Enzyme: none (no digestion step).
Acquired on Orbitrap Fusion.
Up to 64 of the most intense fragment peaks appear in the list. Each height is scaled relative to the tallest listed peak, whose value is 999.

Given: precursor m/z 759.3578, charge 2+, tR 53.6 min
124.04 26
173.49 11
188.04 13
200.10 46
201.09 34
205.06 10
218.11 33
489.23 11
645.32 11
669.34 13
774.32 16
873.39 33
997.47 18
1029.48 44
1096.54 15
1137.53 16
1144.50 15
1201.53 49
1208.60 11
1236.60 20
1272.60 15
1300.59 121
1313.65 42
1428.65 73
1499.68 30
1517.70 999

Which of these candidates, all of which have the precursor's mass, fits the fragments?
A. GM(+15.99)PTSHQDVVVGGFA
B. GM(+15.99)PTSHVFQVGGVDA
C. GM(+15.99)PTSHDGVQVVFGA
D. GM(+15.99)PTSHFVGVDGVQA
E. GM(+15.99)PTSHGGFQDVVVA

D, GM(+15.99)PTSHFVGVDGVQA.

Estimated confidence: near certain
Peak assignments: y2-H2O at 200.10 | y2-NH3 at 201.09 | b2 at 205.06 | y2 at 218.11 | y5 at 489.23 | y7 at 645.32 | int(PTSHFV) at 669.34 | b7 at 774.32 | b8 at 873.39 | b10 at 1029.48 | b12-CH4SO at 1137.53 | b11 at 1144.50 | b12 at 1201.53 | b13-CH4SO at 1236.60 | a13 at 1272.60 | b13 at 1300.59 | y13 at 1313.65 | b14 at 1428.65 | prec at 1517.70